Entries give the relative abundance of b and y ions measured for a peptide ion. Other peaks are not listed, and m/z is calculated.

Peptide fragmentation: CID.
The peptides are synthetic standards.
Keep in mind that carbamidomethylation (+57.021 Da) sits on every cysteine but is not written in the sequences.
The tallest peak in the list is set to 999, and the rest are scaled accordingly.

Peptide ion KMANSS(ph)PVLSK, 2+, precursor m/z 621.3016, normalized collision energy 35
234.145 210 y2
260.143 60 b2
272.179 40 y5++
331.180 50 b3
347.229 260 y3
350.130 20 b6++
398.657 20 b7++
399.194 20 y7++
445.223 40 b4
446.297 40 y4
448.191 20 b8++
456.215 50 y8++
491.734 30 y9++
504.733 20 b9++
532.255 40 b5
543.350 999 y5
548.249 50 b10++
557.254 290 y10++
699.253 170 b6
710.348 70 y6
797.380 160 y7
895.374 190 b8
911.423 120 y8
982.461 230 y9
1008.458 280 b9
1095.490 100 b10
1113.501 300 y10

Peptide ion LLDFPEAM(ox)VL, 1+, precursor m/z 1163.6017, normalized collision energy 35
449.243 20 y4
489.271 20 b4
675.338 789 y6
715.366 50 b6
786.403 170 b7
822.407 270 y7
933.439 310 b8
937.434 60 y8
1032.507 999 b9
1050.518 20 y9

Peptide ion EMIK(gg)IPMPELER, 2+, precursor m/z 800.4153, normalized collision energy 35
261.090 10 b2
374.174 20 b3
417.246 30 y3
613.832 90 y9++
616.312 60 b4
643.341 170 y5
670.374 50 y10++
713.359 20 b11++
729.396 300 b5
735.894 20 y11++
774.381 30 y6
826.449 10 b6
871.434 999 y7
957.490 60 b7
984.518 210 y8
1183.585 10 b9
1226.656 30 y9

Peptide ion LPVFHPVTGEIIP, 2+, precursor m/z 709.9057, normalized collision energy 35
229.155 10 y2
539.290 90 b10++
594.340 10 b5
595.832 839 b11++
652.374 999 b12++
653.364 20 y12++
691.393 20 b6
790.461 20 b7
1077.573 50 b10
1190.657 170 b11
1303.741 160 b12